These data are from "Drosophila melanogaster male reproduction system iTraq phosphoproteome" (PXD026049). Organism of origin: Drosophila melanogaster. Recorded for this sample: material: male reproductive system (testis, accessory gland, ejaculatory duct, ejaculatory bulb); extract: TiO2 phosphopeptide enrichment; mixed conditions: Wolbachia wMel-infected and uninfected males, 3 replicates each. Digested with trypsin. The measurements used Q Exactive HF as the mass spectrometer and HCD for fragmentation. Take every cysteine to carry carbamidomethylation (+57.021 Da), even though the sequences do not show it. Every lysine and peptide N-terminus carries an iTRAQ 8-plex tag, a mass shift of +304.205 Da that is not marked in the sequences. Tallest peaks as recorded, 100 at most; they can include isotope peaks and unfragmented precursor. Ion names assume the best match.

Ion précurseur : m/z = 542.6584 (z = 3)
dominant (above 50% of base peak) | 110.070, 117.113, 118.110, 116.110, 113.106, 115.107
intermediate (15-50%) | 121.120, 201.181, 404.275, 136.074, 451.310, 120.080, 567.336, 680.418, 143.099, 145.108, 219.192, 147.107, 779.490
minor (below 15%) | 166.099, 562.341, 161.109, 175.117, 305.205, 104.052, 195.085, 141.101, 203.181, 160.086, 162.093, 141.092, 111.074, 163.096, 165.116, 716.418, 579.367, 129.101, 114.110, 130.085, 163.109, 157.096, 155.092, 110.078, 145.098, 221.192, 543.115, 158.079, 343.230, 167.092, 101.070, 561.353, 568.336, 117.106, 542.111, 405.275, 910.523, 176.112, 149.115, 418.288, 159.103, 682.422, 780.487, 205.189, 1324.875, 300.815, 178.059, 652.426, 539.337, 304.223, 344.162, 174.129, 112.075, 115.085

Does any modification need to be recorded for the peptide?
No reportable modification.

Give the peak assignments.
[(101.070, "Q immonium"), (104.052, "M immonium"), (110.070, "H immonium"), (111.074, "H immonium 13C"), (113.106, "tag reporter"), (114.110, "tag reporter"), (115.107, "tag reporter"), (116.110, "tag reporter"), (117.106, "tag reporter"), (117.113, "tag reporter"), (118.110, "tag reporter"), (121.120, "tag reporter"), (136.074, "Y immonium"), (305.205, "intact tag"), (404.275, "b1"), (405.275, "b1 13C"), (451.310, "y1"), (539.337, "a2"), (561.353, "y2-H2O"), (562.341, "y2-NH3"), (567.336, "b2"), (568.336, "b2 13C"), (579.367, "y2"), (652.426, "a3"), (680.418, "b3"), (716.418, "y3"), (779.490, "b4"), (780.487, "b4 13C"), (910.523, "b5")]

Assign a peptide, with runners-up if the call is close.
VYIVMHQK
ID confidence: confident
Not ruled out: n/a

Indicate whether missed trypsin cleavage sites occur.
No, none.

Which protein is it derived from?
Large ribosomal subunit protein uL29 (RpL35-RA, C6SV02), residues 64 to 71; it is shared, with other genes numbering 1.